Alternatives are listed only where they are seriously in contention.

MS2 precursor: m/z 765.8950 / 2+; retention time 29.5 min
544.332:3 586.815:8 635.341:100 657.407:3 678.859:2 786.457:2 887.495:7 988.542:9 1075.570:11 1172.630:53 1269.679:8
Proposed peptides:
1. SSSPPSTTELQIQR	firm
Modified residues: none
Calculated mass: 1529.7686 Da
Mass error: +4.5 ppm
Bond coverage: 8 of 13
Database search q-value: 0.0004
Termini: one end was not made by the enzyme
Ion assignments: 586.82 (y10²⁺); 635.34 (y11²⁺); 657.41 (y5); 678.86 (y12²⁺); 786.46 (y6); 887.50 (y7); 988.54 (y8); 1075.57 (y9); 1172.63 (y10); 1269.68 (y11)

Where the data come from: Sample: Arabidopsis thaliana. Protease used: trypsin. Data were collected on Q Exactive.